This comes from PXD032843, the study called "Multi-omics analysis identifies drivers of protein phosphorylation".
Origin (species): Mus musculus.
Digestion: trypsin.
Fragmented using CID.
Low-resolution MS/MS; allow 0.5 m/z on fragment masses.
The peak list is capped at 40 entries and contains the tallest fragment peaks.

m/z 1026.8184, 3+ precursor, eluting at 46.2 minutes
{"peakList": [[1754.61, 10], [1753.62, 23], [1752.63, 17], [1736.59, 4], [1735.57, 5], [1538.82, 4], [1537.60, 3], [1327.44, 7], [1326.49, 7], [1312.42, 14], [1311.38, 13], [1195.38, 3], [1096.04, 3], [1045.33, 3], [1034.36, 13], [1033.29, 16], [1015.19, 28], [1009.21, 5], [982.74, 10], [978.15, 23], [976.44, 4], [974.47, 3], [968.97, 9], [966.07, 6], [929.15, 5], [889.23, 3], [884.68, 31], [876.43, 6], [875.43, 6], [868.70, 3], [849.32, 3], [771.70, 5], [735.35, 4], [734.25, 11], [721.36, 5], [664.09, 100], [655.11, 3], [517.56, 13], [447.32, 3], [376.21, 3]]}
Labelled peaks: 376.21 -> y1 +K(tmt) | 447.32 -> y2 +A | 734.25 -> y5 +GTE | 849.32 -> y6 +D | 1033.29 -> y8 +PS | 517.56 -> y8^2 | 1326.49 -> y11 +PPV | 664.09 -> y11^2 | 721.36 -> y12^2 +N | 771.70 -> y13^2 +T | 884.68 -> y15^2 +PE | 968.97 -> y17^2 +PA | 889.23 -> b6 | 976.44 -> b7 +S | 1311.38 -> b10 +S(ph)PA | 1537.60 -> b12 +PE | 1752.63 -> b14 +TN | 875.43 -> y15-H2O^2 | 1312.42 -> y24-H3PO4^2 | 1045.33 -> b8-H3PO4 | 1735.57 -> b14-NH3 | 876.43 -> b15-H3PO4^2 | 1015.19 -> y8-H2O or b17-NH3^2 | 735.35 -> y5+i | 1327.44 -> y11+i | 1736.59 -> b14-NH3+i | 1753.62 -> b14+i
Rank 1: (tmt)-QENSSNSS(ph)PAPETNPPVPSDGTEAK(tmt) 95%
Modified residues: a TMT 6/10/11-plex tag on the N-terminus, phosphorylation on S8 and a TMT 6/10/11-plex tag on K25
Molecular formula: C119[13C]8H203N32[15N]2O52P
Theoretical neutral mass: 3077.4232 Da
Precursor mass error: +3.3 ppm
Matched intensity: 79%
Bonds covered: 12 of 24
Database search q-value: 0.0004
Source protein: B-cell CLL/lymphoma 7 protein family member A (Bcl7a, Q9CXE2)
Location: 107-131
Organism: Mus musculus